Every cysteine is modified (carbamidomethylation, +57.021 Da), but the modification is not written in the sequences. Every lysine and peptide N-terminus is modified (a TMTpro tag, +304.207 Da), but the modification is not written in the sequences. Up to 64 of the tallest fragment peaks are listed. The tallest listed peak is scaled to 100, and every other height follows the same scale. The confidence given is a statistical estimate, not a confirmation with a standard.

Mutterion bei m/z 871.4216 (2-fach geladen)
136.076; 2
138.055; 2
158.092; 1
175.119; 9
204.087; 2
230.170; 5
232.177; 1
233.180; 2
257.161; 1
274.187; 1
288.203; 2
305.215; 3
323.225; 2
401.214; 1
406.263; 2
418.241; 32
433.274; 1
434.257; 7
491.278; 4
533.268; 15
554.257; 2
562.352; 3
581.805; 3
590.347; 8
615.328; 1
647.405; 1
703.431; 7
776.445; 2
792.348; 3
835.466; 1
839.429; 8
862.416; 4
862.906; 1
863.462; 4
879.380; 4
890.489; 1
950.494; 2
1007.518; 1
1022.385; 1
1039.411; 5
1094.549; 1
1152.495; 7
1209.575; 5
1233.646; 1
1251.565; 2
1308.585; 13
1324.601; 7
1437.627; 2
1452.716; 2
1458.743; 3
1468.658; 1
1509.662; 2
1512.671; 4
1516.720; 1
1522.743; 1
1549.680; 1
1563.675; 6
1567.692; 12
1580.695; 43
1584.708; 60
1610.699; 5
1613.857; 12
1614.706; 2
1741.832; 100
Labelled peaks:
y1-NH3	158.092
y1	175.119
y2-NH3	257.161
y2	274.187
intact tag	305.215
y4-NH3	401.214
a1	406.263
y4	418.241
b1	434.257
b2	491.278
y5	533.268
a3	562.352
b3	590.347
b4	703.431
y8	792.348
a5	835.466
precursor-H2O++	862.416
precursor-NH3++	862.906
b5	863.462
y9	879.380
b6	950.494
b7	1007.518
y10-NH3	1022.385
y10	1039.411
b8	1094.549
y11	1152.495
b9	1209.575
y12	1251.565
y13	1308.585
b10	1324.601
b12	1468.658
precursor	1741.832
Best hit: EGVLCSGSDDGSVR
How sure: 99%
Mods: only the fixed ones; Monoisotopic mass: 1740.8273 Da; Matched intensity: 57%; Measured neutral mass: 1740.829 Da; Order not fixed by the main ion series: G11-S12

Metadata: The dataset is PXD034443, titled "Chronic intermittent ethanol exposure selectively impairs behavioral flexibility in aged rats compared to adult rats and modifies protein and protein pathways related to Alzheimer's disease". The sample material stems from Rattus norvegicus. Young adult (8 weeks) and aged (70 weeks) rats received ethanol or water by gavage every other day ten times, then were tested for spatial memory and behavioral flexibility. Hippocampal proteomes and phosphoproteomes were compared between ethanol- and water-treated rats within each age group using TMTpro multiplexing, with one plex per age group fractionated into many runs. The sample: material: hippocampus; time: young adult (8 weeks old at start); tmt mix: ethanol gavage and water gavage rats; fraction: 12. enzyme=trypsin. The instrument was Q Exactive HF.